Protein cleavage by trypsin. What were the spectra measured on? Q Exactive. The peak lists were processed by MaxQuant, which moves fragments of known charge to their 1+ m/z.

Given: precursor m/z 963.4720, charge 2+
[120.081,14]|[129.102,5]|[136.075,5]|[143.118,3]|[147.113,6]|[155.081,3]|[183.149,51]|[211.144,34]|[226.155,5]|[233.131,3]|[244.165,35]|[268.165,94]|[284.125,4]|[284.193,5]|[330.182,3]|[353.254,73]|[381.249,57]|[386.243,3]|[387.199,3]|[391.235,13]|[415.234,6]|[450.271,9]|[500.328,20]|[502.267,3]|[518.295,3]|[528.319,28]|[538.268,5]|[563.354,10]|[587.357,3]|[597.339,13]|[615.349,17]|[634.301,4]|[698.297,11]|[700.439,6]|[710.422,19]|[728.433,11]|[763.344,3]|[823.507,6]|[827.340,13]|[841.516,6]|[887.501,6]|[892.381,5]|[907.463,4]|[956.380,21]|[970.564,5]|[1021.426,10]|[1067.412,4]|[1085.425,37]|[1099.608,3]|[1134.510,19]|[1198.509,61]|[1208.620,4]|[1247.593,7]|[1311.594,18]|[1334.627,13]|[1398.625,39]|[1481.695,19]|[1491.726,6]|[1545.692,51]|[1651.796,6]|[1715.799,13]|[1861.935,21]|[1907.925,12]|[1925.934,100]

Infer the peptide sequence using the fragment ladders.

The neutral mass is 1924.929 Da for the 2+ precursor at m/z 963.4720.

Here is the y series, read from the C-terminus and starting from water plus a proton (19.018):
y1 147.113: +128.095 = K
y2 244.165: +97.052 = P
y3 391.235: +147.070 = F
y4 538.268: +147.033 = M(+15.99)
y5 698.297: +160.029 = C(+57.02)
y6 827.340: +129.043 = E
y7 956.380: +129.040 = E
y8 1085.425: +129.045 = E
y9 1198.509: +113.084 = L/I
y10 1311.594: +113.085 = L/I
y11 1398.625: +87.031 = S
y12 1545.692: +147.067 = F
y14 1715.799: +170.107 = a gap that fits A + V, or G + L/I (order open)
Last y ion to whole peptide (MH+): 210.14 = a gap that fits L/I + P (order open)

In the b series, reading runs from the N-terminus and begins at a proton (1.007):
b2 211.144: +210.137 = a gap that fits L/I + P (order open)
b3 268.165: +57.021 = G
b4 381.249: +113.084 = L/I
b5 528.319: +147.070 = F
b6 615.349: +87.030 = S
b7 728.433: +113.084 = L/I
b8 841.516: +113.083 = L/I
b9 970.564: +129.048 = E
b10 1099.608: +129.044 = E

That gives (210.137 Da)GLFSLLEEEC(+57.02)M(+15.99)FPK; these steps do not settle the rest. L = Leu or Ile.

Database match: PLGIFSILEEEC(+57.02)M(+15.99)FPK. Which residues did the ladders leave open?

210.137 = PL (calculated 210.137)
Its calculated mass is 1924.931 Da, and the precursor gives 1924.929.

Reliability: confident
Matched peaks:
120.081: F immonium
129.102: y1-H2O
147.113: y1
183.149: a2
211.144: b2
226.155: y2-H2O
244.165: y2
268.165: b3
353.254: a4
381.249: b4
391.235: y3
528.319: b5
538.268: y4
587.357: a6
597.339: b6-H2O
615.349: b6
634.301: y5-CH4SO
698.297: y5
700.439: a7
710.422: b7-H2O
728.433: b7
763.344: y6-CH4SO
823.507: b8-H2O
827.340: y6
841.516: b8
892.381: y7-CH4SO
956.380: y7
970.564: b9
1021.426: y8-CH4SO
1067.412: y8-H2O
1085.425: y8
1099.608: b10
1134.510: y9-CH4SO
1198.509: y9
1247.593: y10-CH4SO
1311.594: y10
1334.627: y11-CH4SO
1398.625: y11
1481.695: y12-CH4SO
1545.692: y12
1651.796: y14-CH4SO
1715.799: y14
1925.934: precursor